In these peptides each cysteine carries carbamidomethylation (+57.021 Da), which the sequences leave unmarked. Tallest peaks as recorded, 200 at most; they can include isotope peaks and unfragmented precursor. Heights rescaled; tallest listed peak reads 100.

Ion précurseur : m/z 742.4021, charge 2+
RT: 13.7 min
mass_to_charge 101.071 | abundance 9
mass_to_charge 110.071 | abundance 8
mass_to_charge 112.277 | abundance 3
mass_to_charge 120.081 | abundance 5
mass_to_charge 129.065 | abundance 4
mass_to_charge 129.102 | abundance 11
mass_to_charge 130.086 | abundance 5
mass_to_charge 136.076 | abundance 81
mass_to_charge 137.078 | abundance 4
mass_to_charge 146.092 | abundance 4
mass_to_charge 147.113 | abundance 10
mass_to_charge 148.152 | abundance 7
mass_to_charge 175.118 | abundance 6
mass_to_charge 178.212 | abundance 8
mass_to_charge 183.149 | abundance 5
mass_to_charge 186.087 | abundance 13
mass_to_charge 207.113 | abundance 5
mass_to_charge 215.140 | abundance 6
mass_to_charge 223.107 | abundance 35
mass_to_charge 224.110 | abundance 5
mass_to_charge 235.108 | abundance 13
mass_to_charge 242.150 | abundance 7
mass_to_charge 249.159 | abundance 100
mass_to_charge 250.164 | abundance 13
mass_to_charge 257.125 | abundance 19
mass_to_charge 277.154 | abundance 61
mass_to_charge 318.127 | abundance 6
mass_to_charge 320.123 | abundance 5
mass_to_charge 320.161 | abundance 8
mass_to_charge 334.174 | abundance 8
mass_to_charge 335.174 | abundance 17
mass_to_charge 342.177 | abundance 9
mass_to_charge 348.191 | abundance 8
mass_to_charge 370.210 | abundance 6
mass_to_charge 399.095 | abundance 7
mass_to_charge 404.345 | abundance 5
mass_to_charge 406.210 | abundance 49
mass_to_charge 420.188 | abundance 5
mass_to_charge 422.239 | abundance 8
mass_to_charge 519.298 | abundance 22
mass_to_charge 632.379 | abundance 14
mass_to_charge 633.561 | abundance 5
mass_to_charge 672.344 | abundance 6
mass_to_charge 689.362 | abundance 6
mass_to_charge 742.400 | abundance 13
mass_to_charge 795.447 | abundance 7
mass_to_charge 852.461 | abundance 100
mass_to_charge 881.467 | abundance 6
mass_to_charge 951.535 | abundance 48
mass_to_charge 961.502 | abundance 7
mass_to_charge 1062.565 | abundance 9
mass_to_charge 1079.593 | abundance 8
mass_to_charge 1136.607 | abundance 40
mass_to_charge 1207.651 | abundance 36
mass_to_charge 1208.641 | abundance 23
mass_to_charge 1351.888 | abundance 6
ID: LYAGQVGYLIAGMK
ID confidence: very high
Competing matches: n/a
Modified residues: none
Calculated mass: 1482.7905 Da
Matched intensity: 81%
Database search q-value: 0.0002
Observed mass: 1482.790 Da
Residues whose order the peaks leave open: L1-Y2, G12-M13
Fragment annotation:
| m/z | ion |
|---|---|
| 249.16 | a2 |
| 852.46 | y8 |
| 136.08 | Y immonium |
| 277.15 | b2 |
| 406.21 | y4 |
| 951.54 | y9 |
| 1136.61 | y11 |
| 1207.65 | y12 |
| 519.30 | y5 |
| 257.13 | int. AGQ |
| 335.17 | y3 |
| 632.38 | y6 |
| 186.09 | int. GQ |
| 742.40 | parent++ |
| 250.16 | a2 13C |
| 235.11 | int. YA |
| 129.10 | y1-H2O |
| 147.11 | y1 |
| 101.07 | Q immonium |
| 342.18 | int. GQVG |
| 1062.57 | y10-NH3 |
| 1079.59 | y10 |
| 320.16 | int. VGY |
| 334.17 | int. GYL |
| 348.19 | b3 |
| 795.45 | y7 |
| 242.15 | int. IAG |
| 689.36 | b7 |
| 207.11 | int. YA-CO |
| 420.19 | int. YAGQ |
| 130.09 | y1-NH3 |
| 137.08 | Y immonium 13C |
| 129.07 | int. AG |

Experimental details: The digest was prepared with trypsin. Instrument of acquisition: Orbitrap Fusion Lumos.